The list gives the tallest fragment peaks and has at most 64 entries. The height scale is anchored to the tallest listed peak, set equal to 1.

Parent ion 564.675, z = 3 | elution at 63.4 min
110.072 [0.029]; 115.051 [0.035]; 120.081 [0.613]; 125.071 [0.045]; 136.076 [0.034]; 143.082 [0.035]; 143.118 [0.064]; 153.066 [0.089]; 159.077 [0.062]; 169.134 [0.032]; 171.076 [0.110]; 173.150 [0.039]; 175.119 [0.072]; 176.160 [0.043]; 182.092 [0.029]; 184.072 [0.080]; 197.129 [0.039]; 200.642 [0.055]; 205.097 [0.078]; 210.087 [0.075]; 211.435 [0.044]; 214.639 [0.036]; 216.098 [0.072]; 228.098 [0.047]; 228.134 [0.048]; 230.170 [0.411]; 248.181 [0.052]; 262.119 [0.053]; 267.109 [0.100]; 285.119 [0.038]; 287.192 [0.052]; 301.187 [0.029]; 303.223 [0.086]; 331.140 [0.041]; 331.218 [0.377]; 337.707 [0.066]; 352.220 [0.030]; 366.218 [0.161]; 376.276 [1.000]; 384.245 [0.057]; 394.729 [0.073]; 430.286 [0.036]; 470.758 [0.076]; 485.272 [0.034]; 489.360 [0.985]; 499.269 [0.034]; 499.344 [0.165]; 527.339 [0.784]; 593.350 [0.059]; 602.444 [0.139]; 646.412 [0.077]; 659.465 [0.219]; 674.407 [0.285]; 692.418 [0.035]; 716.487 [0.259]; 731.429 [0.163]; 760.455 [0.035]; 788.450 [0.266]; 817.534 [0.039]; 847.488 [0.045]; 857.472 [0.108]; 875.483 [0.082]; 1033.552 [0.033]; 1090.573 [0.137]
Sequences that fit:
#1 [+229.1629]-TPVFGGSTGGLLK[+229.1629]	confident
PTMs: a TMT 6/10/11-plex tag on the N-terminus and a TMT 6/10/11-plex tag on K13; Theoretical neutral mass: 1691.0024 Da; Matched intensity: 78%; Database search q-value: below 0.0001; Observed mass: 1691.003 Da
Fragment ions:
- y1, 376.276
- y2, 489.360
- y3, 602.444
- y4, 659.465
- y5, 716.487
- y6, 817.534
- b1, 331.218
- b3, 527.339
- b4, 674.407
- b5, 731.429
- b6, 788.450
- b7, 875.483
- b9, 1033.552
- b10, 1090.573
- b7-H2O, 857.472
- a1, 303.223
- a3, 499.344
- a4, 646.412
- a6, 760.455
- a7, 847.488
- internal GG, 115.051
- internal TG, 159.077
- internal PV-CO, 169.134
- internal PV, 197.129
- internal FG, 205.097
- internal TGG, 216.098
- internal GGL, 228.134
- internal FGG, 262.119
- imm. F, 120.081
- whole tag, 230.170

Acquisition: In terms of species, the sample is from Synechococcus elongatus PCC 7942 = FACHB-805. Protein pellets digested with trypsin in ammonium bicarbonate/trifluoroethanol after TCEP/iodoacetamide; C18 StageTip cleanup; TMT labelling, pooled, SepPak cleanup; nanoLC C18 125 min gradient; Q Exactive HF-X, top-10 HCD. The sample: strain: PCC 7942. Digested with trypsin.